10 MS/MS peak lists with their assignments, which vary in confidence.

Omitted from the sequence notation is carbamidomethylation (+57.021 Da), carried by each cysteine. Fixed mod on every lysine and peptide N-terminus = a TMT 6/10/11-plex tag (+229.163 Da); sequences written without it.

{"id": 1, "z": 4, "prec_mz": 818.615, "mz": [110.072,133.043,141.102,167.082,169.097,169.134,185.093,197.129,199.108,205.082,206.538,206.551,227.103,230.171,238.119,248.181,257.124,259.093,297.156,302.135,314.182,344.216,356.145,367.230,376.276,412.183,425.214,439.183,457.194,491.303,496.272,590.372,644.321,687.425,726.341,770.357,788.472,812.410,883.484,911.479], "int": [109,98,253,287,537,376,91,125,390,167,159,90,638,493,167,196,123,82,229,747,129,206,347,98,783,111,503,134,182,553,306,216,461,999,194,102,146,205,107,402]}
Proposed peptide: none found

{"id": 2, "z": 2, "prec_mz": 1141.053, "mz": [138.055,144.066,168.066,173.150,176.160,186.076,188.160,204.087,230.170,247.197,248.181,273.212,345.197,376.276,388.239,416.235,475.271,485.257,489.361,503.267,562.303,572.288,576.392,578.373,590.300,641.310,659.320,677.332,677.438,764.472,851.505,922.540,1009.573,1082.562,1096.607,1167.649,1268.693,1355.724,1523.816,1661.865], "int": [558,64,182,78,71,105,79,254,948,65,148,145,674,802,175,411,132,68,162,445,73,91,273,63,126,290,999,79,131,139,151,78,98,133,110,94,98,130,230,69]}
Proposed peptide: no confident match

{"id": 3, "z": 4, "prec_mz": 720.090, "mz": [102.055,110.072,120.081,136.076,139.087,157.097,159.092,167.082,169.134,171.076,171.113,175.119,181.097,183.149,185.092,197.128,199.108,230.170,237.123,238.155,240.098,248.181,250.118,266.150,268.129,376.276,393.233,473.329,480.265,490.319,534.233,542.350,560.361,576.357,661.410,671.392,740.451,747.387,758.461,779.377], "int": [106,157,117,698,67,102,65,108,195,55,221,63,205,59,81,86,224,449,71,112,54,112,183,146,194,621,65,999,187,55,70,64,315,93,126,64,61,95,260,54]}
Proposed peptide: unidentified

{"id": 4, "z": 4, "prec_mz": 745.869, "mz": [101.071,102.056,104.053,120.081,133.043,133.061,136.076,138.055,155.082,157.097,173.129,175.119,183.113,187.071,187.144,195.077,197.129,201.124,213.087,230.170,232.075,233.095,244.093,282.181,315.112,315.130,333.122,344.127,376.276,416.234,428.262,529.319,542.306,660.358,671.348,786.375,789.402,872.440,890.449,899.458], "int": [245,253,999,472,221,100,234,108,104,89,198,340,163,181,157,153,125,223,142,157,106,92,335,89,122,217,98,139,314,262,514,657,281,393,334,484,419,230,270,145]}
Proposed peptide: no reliable match

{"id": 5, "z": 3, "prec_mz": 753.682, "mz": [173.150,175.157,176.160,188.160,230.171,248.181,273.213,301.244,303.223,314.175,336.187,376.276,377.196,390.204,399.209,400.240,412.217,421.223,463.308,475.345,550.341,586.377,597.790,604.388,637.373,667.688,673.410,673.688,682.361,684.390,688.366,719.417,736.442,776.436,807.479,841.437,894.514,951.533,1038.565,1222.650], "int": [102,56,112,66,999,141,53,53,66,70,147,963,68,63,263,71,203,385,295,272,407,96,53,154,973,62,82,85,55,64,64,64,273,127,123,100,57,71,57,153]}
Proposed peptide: TS[+79.9663]RDTS[+79.9663]PSSGSAVSSSK, probability 45% or T[+79.9663]SRDTS[+79.9663]PSSGSAVSSSK, probability 40%
Fragment matches for the first candidate:
* 376.276 = y1
* 463.308 = y2
* 550.341 = y3
* 637.373 = y4
* 736.442 = y5
* 807.479 = y6
* 894.514 = y7
* 951.533 = y8
* 1038.565 = y9
* 1222.650 = y11
* 719.417 = y5-NH3
* 400.240 = b2-H3PO4
* 336.187 = b4-H3PO4²⁺
* 303.223 = a1
* 230.171 = cleaved tag

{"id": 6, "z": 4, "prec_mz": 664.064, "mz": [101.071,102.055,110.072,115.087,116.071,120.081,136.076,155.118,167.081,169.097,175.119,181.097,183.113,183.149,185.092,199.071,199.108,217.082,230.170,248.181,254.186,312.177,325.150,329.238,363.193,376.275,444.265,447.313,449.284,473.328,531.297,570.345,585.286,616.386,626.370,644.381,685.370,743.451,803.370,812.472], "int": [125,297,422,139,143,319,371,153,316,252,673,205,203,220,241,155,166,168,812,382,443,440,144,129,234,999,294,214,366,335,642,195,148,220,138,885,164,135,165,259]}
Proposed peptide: no peptide assigned

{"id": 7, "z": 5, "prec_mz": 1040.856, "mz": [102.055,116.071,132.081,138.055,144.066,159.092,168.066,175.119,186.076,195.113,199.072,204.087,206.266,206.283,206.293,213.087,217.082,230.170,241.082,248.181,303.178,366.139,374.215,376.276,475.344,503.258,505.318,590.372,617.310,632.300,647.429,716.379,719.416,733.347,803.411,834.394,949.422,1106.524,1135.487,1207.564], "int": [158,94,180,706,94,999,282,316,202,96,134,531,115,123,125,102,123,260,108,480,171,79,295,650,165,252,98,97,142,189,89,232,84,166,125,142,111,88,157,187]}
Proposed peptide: no confident match

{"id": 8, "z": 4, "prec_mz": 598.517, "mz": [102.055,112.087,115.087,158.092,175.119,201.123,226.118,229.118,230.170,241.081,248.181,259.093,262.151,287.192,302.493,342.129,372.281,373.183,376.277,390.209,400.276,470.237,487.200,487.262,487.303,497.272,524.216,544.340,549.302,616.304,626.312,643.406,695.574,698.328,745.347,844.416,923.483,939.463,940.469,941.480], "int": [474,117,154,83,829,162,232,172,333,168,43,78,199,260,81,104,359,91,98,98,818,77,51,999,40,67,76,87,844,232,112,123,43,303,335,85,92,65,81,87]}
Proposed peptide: ASRVPS[+79.9663]S[+79.9663]DEEVVEEPQSR selected as M+1, probability 95%
Monoisotopic mass: 2389.0403 Da
Fragment matches:
* 175.119 = y1
* 262.151 = y2
* 390.209 = y3
* 487.262 = y4
* 616.304 = y5
* 745.347 = y6
* 844.416 = y7
* 544.340 = b3
* 643.406 = b4
* 158.092 = y1-NH3
* 470.237 = y4-NH3
* 102.055 = Imm-E
* 112.087 = Imm-R-NH3
* 230.170 = cleaved tag

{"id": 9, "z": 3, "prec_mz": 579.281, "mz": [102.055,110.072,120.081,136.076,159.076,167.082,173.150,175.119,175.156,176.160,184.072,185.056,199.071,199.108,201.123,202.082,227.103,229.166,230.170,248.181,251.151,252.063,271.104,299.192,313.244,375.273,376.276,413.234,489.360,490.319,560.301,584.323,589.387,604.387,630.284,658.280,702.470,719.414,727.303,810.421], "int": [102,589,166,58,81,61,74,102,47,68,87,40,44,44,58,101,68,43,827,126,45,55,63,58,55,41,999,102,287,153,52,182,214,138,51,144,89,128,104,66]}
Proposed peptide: S[+79.9663]NFSNSADDIK, probability 99%
Monoisotopic mass: 1734.8231 Da
Fragment matches:
* 376.276 = y1
* 489.360 = y2
* 604.387 = y3
* 719.414 = y4
* 658.280 = b3
* 413.234 = b2-H3PO4
* 560.301 = b3-H3PO4
* 727.303 = b4-H2O
* 630.284 = a3
* 120.081 = Imm-F
* 230.170 = cleaved tag

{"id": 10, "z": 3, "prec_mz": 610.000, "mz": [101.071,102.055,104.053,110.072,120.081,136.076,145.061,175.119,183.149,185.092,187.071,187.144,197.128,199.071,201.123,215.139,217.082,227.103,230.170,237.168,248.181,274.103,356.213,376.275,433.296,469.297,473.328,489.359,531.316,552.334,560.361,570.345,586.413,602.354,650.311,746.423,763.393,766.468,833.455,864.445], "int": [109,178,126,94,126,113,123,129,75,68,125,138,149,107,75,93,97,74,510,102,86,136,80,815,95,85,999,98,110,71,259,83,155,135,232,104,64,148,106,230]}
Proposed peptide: GS[+79.9663]LTLTISGESPK, probability 98%
Monoisotopic mass: 1826.9796 Da
Fragment matches:
* 376.275 = y1
* 473.328 = y2
* 237.168 = y2²⁺
* 560.361 = y3
* 746.423 = y5
* 833.455 = y6
* 356.213 = b2-H3PO4
* 469.297 = b3-H3PO4
* 570.345 = b4-H3PO4
* 650.311 = b4-H2O
* 763.393 = b5-H2O
* 864.445 = b6-H2O
* 145.061 = internal-SG
* 185.092 = internal-SP
* 187.071 = internal-GE
* 187.144 = internal-LT-CO
* 197.128 = internal-LT-H2O
* 199.071 = internal-ES-H2O
* 201.123 = internal-IS
* 215.139 = internal-LT
* 217.082 = internal-ES
* 274.103 = internal-SGE
* 102.055 = Imm-E
* 230.170 = cleaved tag

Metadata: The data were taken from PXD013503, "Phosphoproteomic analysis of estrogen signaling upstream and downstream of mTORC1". Sample species: Homo sapiens. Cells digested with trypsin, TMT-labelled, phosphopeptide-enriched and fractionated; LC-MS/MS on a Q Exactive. Instrument of acquisition: Q Exactive.